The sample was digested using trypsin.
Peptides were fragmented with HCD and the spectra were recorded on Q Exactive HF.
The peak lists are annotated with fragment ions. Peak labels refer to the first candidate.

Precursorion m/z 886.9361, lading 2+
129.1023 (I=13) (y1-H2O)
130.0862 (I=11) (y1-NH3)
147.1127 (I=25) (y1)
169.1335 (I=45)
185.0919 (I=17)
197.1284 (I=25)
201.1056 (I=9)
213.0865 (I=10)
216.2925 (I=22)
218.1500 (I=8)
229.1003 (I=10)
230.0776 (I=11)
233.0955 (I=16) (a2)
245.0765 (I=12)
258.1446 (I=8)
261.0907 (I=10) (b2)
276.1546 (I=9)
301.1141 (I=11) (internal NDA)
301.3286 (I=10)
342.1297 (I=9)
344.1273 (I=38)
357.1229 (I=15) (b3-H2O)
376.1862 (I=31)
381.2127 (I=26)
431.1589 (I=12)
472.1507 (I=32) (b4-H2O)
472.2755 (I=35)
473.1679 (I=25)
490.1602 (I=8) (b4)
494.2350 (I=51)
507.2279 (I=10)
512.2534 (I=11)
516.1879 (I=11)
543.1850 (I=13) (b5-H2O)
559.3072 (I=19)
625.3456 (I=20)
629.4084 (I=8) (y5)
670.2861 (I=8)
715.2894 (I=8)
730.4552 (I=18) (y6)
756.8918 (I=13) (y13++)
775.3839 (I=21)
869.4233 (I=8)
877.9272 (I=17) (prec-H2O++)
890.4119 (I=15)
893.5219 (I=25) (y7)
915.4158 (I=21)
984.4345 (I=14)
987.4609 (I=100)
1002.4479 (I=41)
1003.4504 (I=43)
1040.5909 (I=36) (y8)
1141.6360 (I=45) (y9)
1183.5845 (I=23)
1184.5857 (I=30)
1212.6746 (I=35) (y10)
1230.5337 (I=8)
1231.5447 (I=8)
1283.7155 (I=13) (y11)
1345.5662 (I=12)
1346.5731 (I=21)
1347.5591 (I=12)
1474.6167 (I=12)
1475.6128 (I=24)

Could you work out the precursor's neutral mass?
First m/z − 1.00728, then × 2: 1771.858 Da.

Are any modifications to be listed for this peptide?
No modifications to list.

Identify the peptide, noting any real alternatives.
EMNDAATFYTNRVLK (confidence 99%)
Another precursor seems to contribute: DENERASLSPMDEPVPDSESPVEK (3+), giving 245.08 is b2, 276.15 is y2, 472.28 is y4, 559.31 is y5, 775.38 is y7, 890.41 is y8, 915.42 is b8, 987.46 is y9, 1002.45 is b9, 1183.58 is y11, 1230.53 is b11, 1345.57 is b12, 1474.62 is b13